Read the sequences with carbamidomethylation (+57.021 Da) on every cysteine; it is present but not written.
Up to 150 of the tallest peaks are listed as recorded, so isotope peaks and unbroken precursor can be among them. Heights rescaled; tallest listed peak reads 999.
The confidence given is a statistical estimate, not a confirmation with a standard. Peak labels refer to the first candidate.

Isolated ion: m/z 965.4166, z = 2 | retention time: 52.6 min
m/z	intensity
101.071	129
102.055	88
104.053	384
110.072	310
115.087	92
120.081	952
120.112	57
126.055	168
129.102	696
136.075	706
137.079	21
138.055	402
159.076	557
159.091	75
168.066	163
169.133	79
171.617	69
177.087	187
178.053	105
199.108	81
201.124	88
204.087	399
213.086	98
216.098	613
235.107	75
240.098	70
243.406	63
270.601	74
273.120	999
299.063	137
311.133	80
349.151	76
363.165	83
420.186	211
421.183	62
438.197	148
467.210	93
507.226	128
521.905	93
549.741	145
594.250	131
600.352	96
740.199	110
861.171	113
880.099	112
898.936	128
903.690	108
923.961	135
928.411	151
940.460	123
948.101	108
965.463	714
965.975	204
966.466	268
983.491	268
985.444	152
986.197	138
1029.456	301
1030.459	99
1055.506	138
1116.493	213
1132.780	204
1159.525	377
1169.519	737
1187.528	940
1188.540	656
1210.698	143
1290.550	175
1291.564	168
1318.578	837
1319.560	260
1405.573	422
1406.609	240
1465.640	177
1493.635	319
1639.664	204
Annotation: 177.087 is y2 +TG; 438.197 is y5 +FGG; 928.411 is b7; 1029.456 is b8 +T; 1116.493 is b9 +S; 1187.528 is b10 +A; 1318.578 is b11 +M; 159.076 is y2-H2O; 216.098 is y3-H2O; 273.120 is y4-H2O; 420.186 is y5-H2O; 594.250 is y7-H2O; 213.086 is b2-H2O; 549.741 is b9-H2O 2+; 1169.519 is b10-H2O; 235.107 is internal SF; 349.151 is internal SFGG; 363.165 is internal FGGT; 101.071 is imm(Q); 104.053 is imm(M); 120.081 is imm(F); 136.075 is imm(Y); 137.079 is imm(Y) M+1; 1030.459 is b8 M+1; 1188.540 is b10 M+1
Rank 1: (+42.01)-TSYSYRQTSAMSSFGGTG, 0.90
Elemental formula: C81H120N22O31S
Explained intensity: 50%
Bonds covered: 7 of 17
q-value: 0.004
Protein match: Keratin, type I cytoskeletal 19 (Krt19, P19001)
Protein positions: 2-19
Protein's organism: Mus musculus
Neutral mass: 1928.819 Da
Residues the ladder does not order: T1-Q7, F14-G16, T17-G18

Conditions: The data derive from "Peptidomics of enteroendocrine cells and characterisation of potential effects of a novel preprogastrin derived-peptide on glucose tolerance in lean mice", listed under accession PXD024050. The sample under study is from Mus musculus. FACS-sorted cells or tissue homogenised in 6 M guanidine HCl, 80% acetonitrile precipitation, HLB µElution SPE, reduction and alkylation; nano-flow LC-MS/MS on Q Exactive Plus, data-dependent acquisition, PEAKS identification. Peptides analyzed as is, no protease digest.